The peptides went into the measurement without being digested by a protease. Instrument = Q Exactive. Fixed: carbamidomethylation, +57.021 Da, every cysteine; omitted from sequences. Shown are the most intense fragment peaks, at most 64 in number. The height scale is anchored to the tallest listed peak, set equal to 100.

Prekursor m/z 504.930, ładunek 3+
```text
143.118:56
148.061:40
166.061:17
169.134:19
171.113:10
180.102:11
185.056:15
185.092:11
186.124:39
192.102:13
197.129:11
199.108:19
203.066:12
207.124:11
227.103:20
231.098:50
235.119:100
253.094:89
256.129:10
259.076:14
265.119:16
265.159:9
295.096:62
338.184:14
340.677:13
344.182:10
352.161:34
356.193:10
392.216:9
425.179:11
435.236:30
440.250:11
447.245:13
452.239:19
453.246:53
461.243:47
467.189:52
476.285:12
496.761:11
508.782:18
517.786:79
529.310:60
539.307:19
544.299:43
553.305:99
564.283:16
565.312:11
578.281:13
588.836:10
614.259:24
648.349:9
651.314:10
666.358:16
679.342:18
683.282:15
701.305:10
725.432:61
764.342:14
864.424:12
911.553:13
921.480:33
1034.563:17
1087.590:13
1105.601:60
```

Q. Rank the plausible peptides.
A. KIGEHTPSALAIM[+15.9949]E
Match confidence: confident
Alternative assignments: none in contention

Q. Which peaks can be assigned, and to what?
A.
ion	m/z
b11++	553.31
b10++	517.79
y2	295.10
b11	1105.60
y2-CH4SO	231.10
b9++	461.24
b11-H2O++	544.30
y1	148.06
b9	921.48
b9-H2O++	452.24
b10-H2O++	508.78
b10	1034.56
b6	666.36
b11-H2O	1087.59
b5	565.31
internal GEHT	425.18
internal PSALA	440.25
internal PSA	256.13
y3-CH4SO	344.18
b6-H2O	648.35

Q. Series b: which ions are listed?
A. b5, b6, b9, b10 and b11.

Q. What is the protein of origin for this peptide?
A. Fructose-bisphosphate aldolase A (Aldoa, P05064, Mus musculus), residues 153 to 166.

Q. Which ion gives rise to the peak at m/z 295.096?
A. The ion y2 accounts for m/z 295.096: the last 2 residues (ME), charge 1+.

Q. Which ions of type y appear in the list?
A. y1 and y2.